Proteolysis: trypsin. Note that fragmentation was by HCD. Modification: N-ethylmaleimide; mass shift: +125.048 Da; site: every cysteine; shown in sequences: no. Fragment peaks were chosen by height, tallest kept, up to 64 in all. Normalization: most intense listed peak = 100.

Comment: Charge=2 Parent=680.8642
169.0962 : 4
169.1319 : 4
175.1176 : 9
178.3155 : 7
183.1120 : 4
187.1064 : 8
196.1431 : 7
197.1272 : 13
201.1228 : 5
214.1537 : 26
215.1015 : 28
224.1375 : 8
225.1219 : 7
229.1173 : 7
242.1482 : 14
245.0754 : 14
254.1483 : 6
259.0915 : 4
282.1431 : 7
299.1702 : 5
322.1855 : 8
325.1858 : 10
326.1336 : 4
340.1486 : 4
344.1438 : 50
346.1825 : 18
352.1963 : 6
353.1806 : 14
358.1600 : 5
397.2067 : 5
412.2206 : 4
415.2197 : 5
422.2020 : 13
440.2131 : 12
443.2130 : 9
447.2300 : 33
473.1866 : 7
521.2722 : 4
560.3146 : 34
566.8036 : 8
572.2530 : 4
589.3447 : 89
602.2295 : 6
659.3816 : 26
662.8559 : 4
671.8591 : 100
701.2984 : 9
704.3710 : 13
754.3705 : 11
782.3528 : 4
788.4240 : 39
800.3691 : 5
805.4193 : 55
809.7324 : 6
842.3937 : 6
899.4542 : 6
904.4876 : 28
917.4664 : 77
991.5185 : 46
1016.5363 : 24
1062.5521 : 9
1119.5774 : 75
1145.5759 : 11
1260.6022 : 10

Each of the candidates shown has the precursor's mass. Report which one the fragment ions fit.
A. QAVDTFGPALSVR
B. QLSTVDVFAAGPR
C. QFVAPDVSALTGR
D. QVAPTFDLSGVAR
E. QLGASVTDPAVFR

Choose E, QLGASVTDPAVFR. Matched b and y ions stand at 3 for A, 3 for B, 1 for C, 3 for D and 11 for E.

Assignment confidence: confident
Identified fragments:
671.8591	prec-H2O²⁺
589.3447	y5
1119.5774	y11
805.4193	y7
991.5185	y9
904.4876	y8
214.1537	a2
353.1806	b4-NH3
242.1482	b2
704.3710	y6
440.2131	b5-NH3
754.3705	b8-H2O
1062.5521	y10
175.1176	y1
187.1064	int. SV
322.1855	y2
224.1375	b2-H2O
282.1431	b3-NH3
225.1219	b2-NH3
352.1963	b4-H2O
201.1228	int. VT
299.1702	b3
169.0962	int. PA
183.1120	int. VT-H2O
Probable second peptide in the scan: VDEVEEVLTGNR (2+), giving b2 215.1015, b3 344.1438, y3 346.1825, b4 443.2130, y4 447.2300, y5 560.3146, b5 572.2530, y6 659.3816, b6 701.2984, y7 788.4240, b7 800.3691, y8 917.4664, y9 1016.5363, y10 1145.5759, y11 1260.6022